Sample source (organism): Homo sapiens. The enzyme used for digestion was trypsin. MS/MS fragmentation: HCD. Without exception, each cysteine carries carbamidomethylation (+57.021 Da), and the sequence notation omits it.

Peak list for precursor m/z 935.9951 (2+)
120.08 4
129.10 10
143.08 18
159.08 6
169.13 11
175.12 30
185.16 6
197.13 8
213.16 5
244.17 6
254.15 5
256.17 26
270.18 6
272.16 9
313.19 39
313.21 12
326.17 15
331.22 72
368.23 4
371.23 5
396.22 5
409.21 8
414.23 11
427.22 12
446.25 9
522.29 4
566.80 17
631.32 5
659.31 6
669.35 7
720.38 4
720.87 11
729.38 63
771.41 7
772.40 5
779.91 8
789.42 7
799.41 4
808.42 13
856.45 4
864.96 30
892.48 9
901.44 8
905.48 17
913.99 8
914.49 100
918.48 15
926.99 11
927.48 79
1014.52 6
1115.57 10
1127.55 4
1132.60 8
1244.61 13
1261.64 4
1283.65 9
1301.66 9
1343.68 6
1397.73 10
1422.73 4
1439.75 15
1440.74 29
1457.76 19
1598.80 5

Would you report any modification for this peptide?
Modified: yes (carbamylation on the N-terminus).

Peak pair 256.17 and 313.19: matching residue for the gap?
The gap comes to 57.02. The residue that fits is glycine (G), residue mass 57.02.

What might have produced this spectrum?
* (+43.01)-VLGTPVETIELTEDRR, 0.99

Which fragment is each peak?
143.08 b1 | 159.08 GT internal | 169.13 PV-CO internal | 175.12 y1 | 197.13 PV internal | 254.15 LGT-H2O internal | 256.17 b2 | 272.16 LGT internal | 313.19 b3 | 313.21 y2-H2O | 326.17 PVE internal | 331.22 y2 | 396.22 b4-H2O | 414.23 b4 | 427.22 TPVE internal | 446.25 y3 | 566.80 y9++ | 631.32 y10++ | 659.31 y5-NH3 | 669.35 PVETIE internal | 720.38 y12-H2O++ | 720.87 y12-NH3++ | 729.38 y12++ | 771.41 y6-H2O | 772.40 y6-NH3 | 779.91 y13++ | 789.42 y6 | 799.41 y14-H2O++ | 808.42 y14++ | 856.45 y15-NH3++ | 864.96 y15++ | 901.44 y7-NH3 | 926.99 precursor-H2O++ | 927.48 precursor-NH3++ | 1014.52 y8-NH3 | 1115.57 y9-NH3 | 1132.60 y9 | 1244.61 y10-NH3 | 1261.64 y10 | 1343.68 y11-NH3 | 1439.75 y12-H2O | 1440.74 y12-NH3 | 1457.76 y12 | 1598.80 y14-NH3